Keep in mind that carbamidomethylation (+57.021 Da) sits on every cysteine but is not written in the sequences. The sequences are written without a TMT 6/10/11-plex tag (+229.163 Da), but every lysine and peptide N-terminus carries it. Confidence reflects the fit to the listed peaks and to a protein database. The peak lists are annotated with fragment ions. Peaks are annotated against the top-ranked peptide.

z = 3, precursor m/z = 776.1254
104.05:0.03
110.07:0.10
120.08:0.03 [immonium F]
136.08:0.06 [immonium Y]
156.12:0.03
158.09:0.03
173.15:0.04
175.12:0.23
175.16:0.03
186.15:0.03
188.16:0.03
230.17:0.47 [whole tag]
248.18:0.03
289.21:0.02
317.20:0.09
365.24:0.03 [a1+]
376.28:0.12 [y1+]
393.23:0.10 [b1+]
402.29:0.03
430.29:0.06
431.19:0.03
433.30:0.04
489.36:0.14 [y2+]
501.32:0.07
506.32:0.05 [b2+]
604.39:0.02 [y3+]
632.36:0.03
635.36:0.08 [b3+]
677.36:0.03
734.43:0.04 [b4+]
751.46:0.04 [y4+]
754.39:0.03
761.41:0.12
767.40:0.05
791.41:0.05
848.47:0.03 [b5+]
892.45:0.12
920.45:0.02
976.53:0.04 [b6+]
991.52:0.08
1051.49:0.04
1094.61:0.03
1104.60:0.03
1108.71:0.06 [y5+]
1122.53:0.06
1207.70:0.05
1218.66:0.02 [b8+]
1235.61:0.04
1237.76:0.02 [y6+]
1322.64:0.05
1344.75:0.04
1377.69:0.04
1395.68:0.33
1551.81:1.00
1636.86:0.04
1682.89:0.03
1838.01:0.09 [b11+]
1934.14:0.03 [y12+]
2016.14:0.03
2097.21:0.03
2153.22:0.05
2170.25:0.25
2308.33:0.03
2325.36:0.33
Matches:
* YLEVNQLEKFDIK: 99%
Modified residues: only the fixed ones; Molecular formula: C100[13C]12H179N20[15N]3O29; Theoretical neutral mass: 2325.3553 Da; Share of listed intensity explained: 27%; Measured neutral mass: 2325.354 Da

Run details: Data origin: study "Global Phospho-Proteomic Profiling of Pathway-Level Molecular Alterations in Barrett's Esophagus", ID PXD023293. This sample is of Homo sapiens origin. Sample conditions: material: esophageal biopsy; multiplexed: Barrett's esophagus, paired adjacent normal and non-Barrett's control biopsies. The proteins were cleaved with trypsin. The instrument was Q Exactive HF-X. Peaks come from MaxQuant's processed lists, in which most multiply charged fragments are given as 1+.